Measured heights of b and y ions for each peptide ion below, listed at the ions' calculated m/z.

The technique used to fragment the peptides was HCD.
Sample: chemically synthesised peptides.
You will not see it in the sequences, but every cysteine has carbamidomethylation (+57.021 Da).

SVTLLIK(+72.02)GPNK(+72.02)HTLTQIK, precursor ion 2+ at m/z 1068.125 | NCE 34
m=147.113 h=1879 <y1>;
m=187.108 h=1355 <b2>;
m=288.155 h=5977 <b3>;
m=401.239 h=5425 <b4>;
m=489.303 h=1412 <y4>;
m=514.324 h=2725 <b5>;
m=703.435 h=2793 <y6>;
m=811.467 h=920 <y13^2>;
m=840.494 h=2020 <y7>;
m=1251.706 h=3169 <y10>;
m=1308.727 h=10000 <y11>;
m=1508.843 h=6035 <y12>;
m=1621.927 h=1740 <y13>;
m=1735.011 h=1318 <y14>

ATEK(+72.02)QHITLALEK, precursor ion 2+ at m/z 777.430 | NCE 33
m=147.113 h=8799 <y1>;
m=173.092 h=1642 <b2>;
m=276.155 h=7852 <y2>;
m=302.135 h=599 <b3>;
m=389.239 h=4075 <y3>;
m=460.277 h=4866 <y4>;
m=462.779 h=1003 <y8^2>;
m=491.254 h=1268 <b8^2>;
m=502.251 h=2500 <b4>;
m=547.796 h=1332 <b9^2>;
m=573.361 h=2468 <y5>;
m=583.314 h=1392 <b10^2>;
m=626.867 h=2615 <y10^2>;
m=630.309 h=1757 <b5>;
m=674.408 h=5791 <y6>;
m=691.388 h=1917 <y11^2>;
m=741.912 h=2930 <y12^2>;
m=767.368 h=6006 <b6>;
m=787.492 h=4763 <y7>;
m=880.452 h=5601 <b7>;
m=924.551 h=8569 <y8>;
m=981.500 h=4255 <b8>;
m=1052.610 h=3552 <y9>;
m=1094.584 h=4673 <b9>;
m=1165.621 h=10000 <b10>;
m=1252.726 h=1909 <y10>;
m=1278.705 h=2527 <b11>;
m=1381.769 h=977 <y11>;
m=1407.748 h=1813 <b12>

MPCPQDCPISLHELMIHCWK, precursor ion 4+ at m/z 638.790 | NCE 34
m=147.113 h=4480 <y1>;
m=229.101 h=1735 <b2>;
m=315.644 h=969 <y4^2>;
m=333.192 h=4216 <y2>;
m=389.131 h=10000 <b3>;
m=418.535 h=1703 <y9^3>;
m=493.223 h=7319 <y3>;
m=555.286 h=953 <y13^3>;
m=614.242 h=3806 <b5>;
m=627.300 h=8574 <y9^2>;
m=630.282 h=8750 <y4>;
m=683.842 h=1448 <y10^2>;
m=722.009 h=3191 <y17^3>;
m=727.358 h=7935 <y11^2>;
m=729.269 h=8237 <b6>;
m=743.366 h=4346 <y5>;
m=783.331 h=2026 <b13^2>;
m=783.900 h=2051 <y12^2>;
m=832.426 h=8442 <y13^2>;
m=839.873 h=1140 <b14^2>;
m=874.406 h=6191 <y6>;
m=889.300 h=5439 <b7>;
m=912.441 h=2007 <y14^2>;
m=969.955 h=865 <y15^2>;
m=987.490 h=7700 <y7>;
m=1082.510 h=1332 <y17^2>;
m=1116.533 h=6826 <y8>;
m=1253.592 h=3896 <y9>;
m=1453.708 h=1823 <y11>

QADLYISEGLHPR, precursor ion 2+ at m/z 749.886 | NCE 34
m=175.119 h=646 <y1>;
m=200.103 h=1476 <b2>;
m=272.172 h=3713 <y2>;
m=315.130 h=2932 <b3>;
m=398.209 h=150 <y7^2>;
m=409.231 h=1216 <y3>;
m=428.214 h=1054 <b4>;
m=454.751 h=183 <y8^2>;
m=522.315 h=397 <y4>;
m=536.283 h=150 <y9^2>;
m=579.336 h=2932 <y5>;
m=591.277 h=619 <b5>;
m=592.825 h=109 <y10^2>;
m=685.857 h=59 <y12^2>;
m=704.361 h=107 <b6>;
m=708.379 h=1674 <y6>;
m=795.411 h=10000 <y7>;
m=908.495 h=8320 <y8>;
m=977.457 h=99 <b9>;
m=1071.558 h=6543 <y9>;
m=1184.642 h=2021 <y10>;
m=1227.600 h=121 <b11>;
m=1299.669 h=3284 <y11>;
m=1370.706 h=665 <y12>

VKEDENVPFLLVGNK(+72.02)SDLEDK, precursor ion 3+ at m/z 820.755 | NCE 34
m=147.113 h=1129 <y1>;
m=228.171 h=200 <b2>;
m=262.140 h=2244 <y2>;
m=301.145 h=261 <b5^2>;
m=357.213 h=276 <b3>;
m=358.167 h=230 <b6^2>;
m=391.182 h=984 <y3>;
m=453.724 h=248 <y7^2>;
m=456.227 h=621 <b8^2>;
m=504.266 h=1577 <y4>;
m=510.746 h=268 <y8^2>;
m=586.303 h=303 <b10^2>;
m=588.791 h=367 <y10^2>;
m=601.283 h=336 <b5>;
m=619.293 h=1285 <y5>;
m=706.325 h=4314 <y6>;
m=715.326 h=1368 <b6>;
m=814.394 h=4675 <b7>;
m=906.441 h=1770 <y7>;
m=1020.484 h=2076 <y8>;
m=1058.515 h=4319 <b9>;
m=1077.506 h=10000 <y9>;
m=1171.599 h=3979 <b10>;
m=1176.574 h=4067 <y10>;
m=1284.683 h=2139 <b11>;
m=1289.658 h=1698 <y11>

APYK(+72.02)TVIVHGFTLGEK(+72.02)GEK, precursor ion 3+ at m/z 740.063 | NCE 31
m=147.113 h=10000 <y1>;
m=167.092 h=186 <y3^2>;
m=169.097 h=6001 <b2>;
m=276.155 h=924 <y2>;
m=332.160 h=2637 <b3>;
m=333.177 h=3262 <y3>;
m=360.182 h=583 <y6^2>;
m=416.724 h=313 <y7^2>;
m=532.277 h=2244 <b4>;
m=533.293 h=3359 <y4>;
m=541.306 h=3147 <b9^2>;
m=569.293 h=1394 <y10^2>;
m=569.816 h=2563 <b10^2>;
m=633.324 h=574 <b5>;
m=637.822 h=5093 <y11^2>;
m=643.351 h=2146 <b11^2>;
m=687.357 h=975 <y12^2>;
m=719.357 h=3745 <y6>;
m=732.393 h=2478 <b6>;
m=743.899 h=909 <y13^2>;
m=793.433 h=1495 <y14^2>;
m=832.441 h=3562 <y7>;
m=843.957 h=4795 <y15^2>;
m=845.477 h=4788 <b7>;
m=933.489 h=2644 <y8>;
m=943.507 h=747 <b16^2>;
m=944.015 h=2957 <y16^2>;
m=972.017 h=324 <b17^2>;
m=1025.546 h=5874 <y17^2>;
m=1074.073 h=757 <y18^2>;
m=1080.557 h=3567 <y9>;
m=1137.579 h=7905 <y10>;
m=1274.638 h=1748 <y11>;
m=1373.706 h=677 <y12>;
m=1585.858 h=540 <y14>;
m=1686.906 h=187 <y15>

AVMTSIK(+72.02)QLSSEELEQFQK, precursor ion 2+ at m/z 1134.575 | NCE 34
m=147.113 h=10000 <y1>;
m=171.113 h=7617 <b2>;
m=275.171 h=3560 <y2>;
m=302.153 h=4375 <b3>;
m=422.240 h=5322 <y3>;
m=792.425 h=4224 <y6>;
m=1224.574 h=3984 <y10>;
m=1665.833 h=6416 <y13>

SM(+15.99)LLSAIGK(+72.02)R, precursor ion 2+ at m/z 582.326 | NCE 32
m=175.119 h=7720 <y1>;
m=235.075 h=7256 <b2>;
m=348.159 h=7505 <b3>;
m=432.257 h=2878 <y3>;
m=461.243 h=1009 <b4>;
m=495.270 h=734 <b9^2>;
m=538.810 h=200 <y9^2>;
m=545.341 h=1783 <y4>;
m=548.275 h=1648 <b5>;
m=616.378 h=2377 <y5>;
m=619.312 h=1732 <b6>;
m=703.410 h=10000 <y6>;
m=732.396 h=236 <b7>;
m=816.494 h=2959 <y7>;
m=929.578 h=5171 <y8>;
m=989.534 h=5923 <b9>

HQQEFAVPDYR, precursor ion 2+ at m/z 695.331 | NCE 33
m=175.119 h=2971 <y1>;
m=266.125 h=3445 <b2>;
m=338.182 h=10000 <y2>;
m=394.183 h=345 <b3>;
m=434.222 h=1758 <y7^2>;
m=550.262 h=2764 <y4>;
m=649.330 h=683 <y5>;
m=720.367 h=1000 <y6>;
m=741.331 h=1016 <b6>;
m=867.436 h=1650 <y7>;
m=996.479 h=1205 <y8>;
m=1052.480 h=1494 <b9>;
m=1124.537 h=3701 <y9>;
m=1252.596 h=1354 <y10>

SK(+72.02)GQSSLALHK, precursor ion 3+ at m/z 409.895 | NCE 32
m=142.589 h=20 <y2^2>;
m=147.113 h=2030 <y1>;
m=173.092 h=149 <b3^2>;
m=234.650 h=728 <y4^2>;
m=237.121 h=443 <b4^2>;
m=280.637 h=190 <b5^2>;
m=284.172 h=6260 <y2>;
m=288.155 h=5093 <b2>;
m=291.192 h=1287 <y5^2>;
m=324.153 h=621 <b6^2>;
m=334.708 h=413 <y6^2>;
m=345.177 h=1934 <b3>;
m=378.224 h=710 <y7^2>;
m=397.256 h=3132 <y3>;
m=442.253 h=399 <y8^2>;
m=468.293 h=10000 <y4>;
m=470.764 h=2108 <y9^2>;
m=473.235 h=2786 <b4>;
m=541.285 h=63 <b10^2>;
m=560.267 h=1205 <b5>;
m=570.822 h=373 <y10^2>;
m=581.377 h=4558 <y5>;
m=647.299 h=894 <b6>;
m=668.409 h=2026 <y6>;
m=755.441 h=3484 <y7>;
m=760.384 h=80 <b7>;
m=883.500 h=107 <y8>;
m=940.521 h=188 <y9>;
m=944.505 h=13 <b9>

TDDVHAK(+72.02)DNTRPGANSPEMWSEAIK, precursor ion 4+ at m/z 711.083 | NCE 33
m=147.113 h=3926 <y1>;
m=217.082 h=2517 <b2>;
m=260.197 h=3906 <y2>;
m=320.140 h=258 <b6^2>;
m=331.234 h=2168 <y3>;
m=332.109 h=2120 <b3>;
m=367.198 h=618 <y6^2>;
m=431.177 h=442 <b4>;
m=432.718 h=378 <y7^2>;
m=460.277 h=1304 <y4>;
m=545.766 h=4067 <y9^2>;
m=547.309 h=5791 <y5>;
m=568.236 h=3035 <b5>;
m=584.603 h=642 <b16^3>;
m=585.257 h=327 <b10^2>;
m=589.282 h=344 <y10^2>;
m=639.273 h=2546 <b6>;
m=663.308 h=1240 <b11^2>;
m=733.388 h=10000 <y6>;
m=775.863 h=3481 <b14^2>;
m=804.385 h=881 <y21^3>;
m=832.885 h=9419 <b15^2>;
m=839.389 h=1283 <b7>;
m=861.379 h=446 <b23^3>;
m=864.428 h=8926 <y7>;
m=875.750 h=974 <y23^3>;
m=876.401 h=9268 <b16^2>;
m=887.433 h=409 <y16^2>;
m=914.093 h=875 <y24^3>;
m=954.416 h=1256 <b8>;
m=989.448 h=7808 <b18^2>;
m=993.471 h=4446 <y8>;
m=1001.968 h=351 <y18^2>;
m=1054.969 h=1227 <b19^2>;
m=1090.524 h=3569 <y9>;
m=1137.545 h=930 <y20^2>;
m=1325.608 h=1316 <b11>

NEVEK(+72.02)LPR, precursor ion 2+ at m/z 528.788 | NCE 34
m=175.119 h=2079 <y1>;
m=244.093 h=4646 <b2>;
m=272.172 h=4033 <y2>;
m=343.161 h=1874 <b3>;
m=357.711 h=87 <y5^2>;
m=385.256 h=1759 <y3>;
m=407.245 h=152 <y6^2>;
m=472.204 h=224 <b4>;
m=585.372 h=3857 <y4>;
m=672.320 h=138 <b5>;
m=714.414 h=9360 <y5>;
m=813.483 h=10000 <y6>;
m=942.525 h=398 <y7>